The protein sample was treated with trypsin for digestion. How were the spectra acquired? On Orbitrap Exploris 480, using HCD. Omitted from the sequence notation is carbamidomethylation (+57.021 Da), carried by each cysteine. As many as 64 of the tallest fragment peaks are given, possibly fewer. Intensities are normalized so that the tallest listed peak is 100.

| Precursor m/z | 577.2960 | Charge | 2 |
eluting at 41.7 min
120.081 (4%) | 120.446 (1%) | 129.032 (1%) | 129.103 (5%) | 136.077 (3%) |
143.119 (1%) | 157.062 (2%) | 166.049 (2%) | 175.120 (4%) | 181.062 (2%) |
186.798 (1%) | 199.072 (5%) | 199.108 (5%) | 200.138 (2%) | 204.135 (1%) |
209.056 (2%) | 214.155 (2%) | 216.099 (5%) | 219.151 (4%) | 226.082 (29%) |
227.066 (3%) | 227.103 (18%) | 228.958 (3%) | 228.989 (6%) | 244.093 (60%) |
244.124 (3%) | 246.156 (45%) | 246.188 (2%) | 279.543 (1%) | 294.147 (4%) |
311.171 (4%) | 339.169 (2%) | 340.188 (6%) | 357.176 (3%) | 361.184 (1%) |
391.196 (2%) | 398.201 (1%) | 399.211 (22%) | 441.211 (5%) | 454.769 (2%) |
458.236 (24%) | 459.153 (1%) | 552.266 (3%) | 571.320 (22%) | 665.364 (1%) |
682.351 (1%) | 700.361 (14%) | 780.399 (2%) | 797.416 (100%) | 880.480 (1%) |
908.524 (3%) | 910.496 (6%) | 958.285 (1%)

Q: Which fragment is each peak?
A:
y1 +R	175.120
y2 +A	246.156
y3 +D	361.184
y4 +P	458.236
y5 +L	571.320
y6 +E	700.361
y7 +P	797.416
y7²⁺	399.211
y8 +L	910.496
b2 +EN	244.093
b3 +L	357.176
y4-NH3	441.211
y6-H2O	682.351
b2-H2O	226.082
b2-NH3	227.066
b3-H2O	339.169
a2	216.099
internal PE-CO	199.108
internal PE	227.103
internal LPE	340.188
internal PELPD	552.266

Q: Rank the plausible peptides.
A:
1. ENLPELPDAR | firm, 99%

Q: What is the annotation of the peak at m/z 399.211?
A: The ion at m/z 399.211 is y7²⁺, corresponding to the last 7 residues (PELPDAR), charge 2+.

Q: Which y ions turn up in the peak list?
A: y1, y2, y3, y4, y5, y6, y7 and y8.